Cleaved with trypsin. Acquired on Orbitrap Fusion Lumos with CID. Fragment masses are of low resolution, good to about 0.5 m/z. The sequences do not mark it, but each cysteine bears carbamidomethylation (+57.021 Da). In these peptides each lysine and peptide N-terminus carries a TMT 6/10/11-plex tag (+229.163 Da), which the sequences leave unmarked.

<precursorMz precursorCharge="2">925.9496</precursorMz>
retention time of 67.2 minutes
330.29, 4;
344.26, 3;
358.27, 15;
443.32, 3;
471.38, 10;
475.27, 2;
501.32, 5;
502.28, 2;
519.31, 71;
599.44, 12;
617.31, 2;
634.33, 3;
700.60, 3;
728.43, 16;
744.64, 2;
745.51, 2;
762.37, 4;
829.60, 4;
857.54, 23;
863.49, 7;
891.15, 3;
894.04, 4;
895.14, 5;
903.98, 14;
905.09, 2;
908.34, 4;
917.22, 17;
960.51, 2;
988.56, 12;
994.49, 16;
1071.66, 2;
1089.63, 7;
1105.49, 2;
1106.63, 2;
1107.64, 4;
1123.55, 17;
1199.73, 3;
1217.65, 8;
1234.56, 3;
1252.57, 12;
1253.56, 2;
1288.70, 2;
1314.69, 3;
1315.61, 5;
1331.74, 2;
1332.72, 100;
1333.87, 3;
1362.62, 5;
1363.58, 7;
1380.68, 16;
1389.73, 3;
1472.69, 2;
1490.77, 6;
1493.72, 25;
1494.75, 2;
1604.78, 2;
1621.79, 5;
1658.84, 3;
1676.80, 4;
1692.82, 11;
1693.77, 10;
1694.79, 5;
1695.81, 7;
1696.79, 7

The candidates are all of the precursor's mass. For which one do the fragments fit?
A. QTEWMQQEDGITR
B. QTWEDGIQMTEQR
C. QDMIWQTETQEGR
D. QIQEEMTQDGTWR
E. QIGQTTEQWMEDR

Choice D (QIQEEMTQDGTWR).

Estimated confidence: very high
Fragment matches:
mz,ion
519.31,y4
634.33,y5
762.37,y6
863.49,y7
994.49,y8
1123.55,y9
1252.57,y10
1380.68,y11
1493.72,y12
358.27,b1
471.38,b2
599.44,b3
728.43,b4
857.54,b5
988.56,b6
1089.63,b7
1217.65,b8
1332.72,b9
1389.73,b10
1490.77,b11
1676.80,b12
344.26,y2-NH3
501.32,y4-H2O
617.31,y5-NH3
1105.49,y9-H2O
1234.56,y10-H2O
1362.62,y11-H2O
1363.58,y11-NH3
1071.66,b7-H2O
1199.73,b8-H2O
1314.69,b9-H2O
1315.61,b9-NH3
1472.69,b11-H2O
1658.84,b12-H2O
330.29,a1
443.32,a2
700.60,a4
829.60,a5
917.22,p-H2O(2+)
1253.56,y10 isotope
1333.87,b9 isotope
1494.75,y12 isotope